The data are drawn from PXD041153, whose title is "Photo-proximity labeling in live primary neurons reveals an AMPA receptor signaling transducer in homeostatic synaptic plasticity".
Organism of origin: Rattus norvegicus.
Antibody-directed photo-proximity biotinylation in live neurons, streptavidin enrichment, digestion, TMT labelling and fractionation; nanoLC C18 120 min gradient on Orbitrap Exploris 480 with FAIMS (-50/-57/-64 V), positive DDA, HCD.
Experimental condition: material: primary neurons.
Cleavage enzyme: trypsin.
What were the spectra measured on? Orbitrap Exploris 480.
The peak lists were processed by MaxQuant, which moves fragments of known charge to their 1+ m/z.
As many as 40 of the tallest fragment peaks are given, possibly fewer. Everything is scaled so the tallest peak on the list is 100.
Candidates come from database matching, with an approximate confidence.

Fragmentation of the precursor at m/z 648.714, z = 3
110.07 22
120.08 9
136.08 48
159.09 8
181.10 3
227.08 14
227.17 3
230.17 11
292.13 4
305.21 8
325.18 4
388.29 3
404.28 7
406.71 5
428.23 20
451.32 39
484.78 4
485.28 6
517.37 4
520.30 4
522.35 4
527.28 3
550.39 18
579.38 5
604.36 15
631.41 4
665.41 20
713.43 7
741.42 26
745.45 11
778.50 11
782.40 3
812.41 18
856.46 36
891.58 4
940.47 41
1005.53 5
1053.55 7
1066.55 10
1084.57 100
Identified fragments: 136.08 imm. Y | 305.21 whole tag | 451.32 y1 | 520.30 b2 | 550.39 y2 | 665.41 y3 | 778.50 y4 | 812.41 b4 | 891.58 y5 | 940.47 b5 | 1053.55 b6
Ranking: {"[+304.2071]-SQEYQILLDVK[+304.2071]": "99%"}
Chemical formula: C76[13C]14H148N16[15N]4O26
Bonds covered: 8 of 10
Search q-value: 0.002
Protein match: Keratin, type I cytoskeletal 16 (KRT16, P08779)
Location: 397-407
Organism: Homo sapiens
Peptide ends: one end was not made by the enzyme
Residues whose order the peaks leave open: S1-Q2, E3-Y4